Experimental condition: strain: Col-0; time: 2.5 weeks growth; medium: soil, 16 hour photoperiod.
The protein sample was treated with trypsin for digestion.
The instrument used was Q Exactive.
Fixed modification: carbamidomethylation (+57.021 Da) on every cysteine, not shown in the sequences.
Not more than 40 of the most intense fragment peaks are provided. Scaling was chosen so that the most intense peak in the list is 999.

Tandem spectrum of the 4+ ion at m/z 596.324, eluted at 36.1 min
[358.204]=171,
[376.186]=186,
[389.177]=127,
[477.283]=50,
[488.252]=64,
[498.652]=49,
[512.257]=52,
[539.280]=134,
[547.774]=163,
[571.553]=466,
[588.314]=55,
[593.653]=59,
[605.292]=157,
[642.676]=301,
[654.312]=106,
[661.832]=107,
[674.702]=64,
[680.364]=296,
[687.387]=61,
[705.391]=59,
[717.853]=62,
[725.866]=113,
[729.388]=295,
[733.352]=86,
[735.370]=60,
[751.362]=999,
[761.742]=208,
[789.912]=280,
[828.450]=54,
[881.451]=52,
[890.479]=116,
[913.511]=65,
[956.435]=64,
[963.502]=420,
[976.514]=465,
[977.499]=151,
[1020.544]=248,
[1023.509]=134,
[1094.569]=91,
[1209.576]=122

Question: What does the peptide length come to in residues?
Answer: Residues: 22.

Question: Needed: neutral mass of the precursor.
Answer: 2381.267 Da. Working: subtract the proton mass 1.00728 from the m/z, then multiply by 4.

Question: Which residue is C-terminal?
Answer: Lysine, i.e. K.

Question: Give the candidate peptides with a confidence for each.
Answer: VPFLFTVKQLDASGKPDSFTGK (99%)

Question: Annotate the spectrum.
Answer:
ion	m/z
y5	539.280
y6	654.312
y7	751.362
y7^2+	376.186
y10	1023.509
y10^2+	512.257
y11^2+	547.774
y12	1209.576
y12^2+	605.292
y13^2+	661.832
y14^2+	725.866
y15^2+	789.912
y17^3+	593.653
y18^2+	963.502
y18^3+	642.676
y19^3+	680.364
y20^3+	729.388
y21^3+	761.742
y21^4+	571.553
b6	705.391
y7-H2O	733.352
y17-NH3^2+	881.451
b6-H2O	687.387
b17-H2O^2+	913.511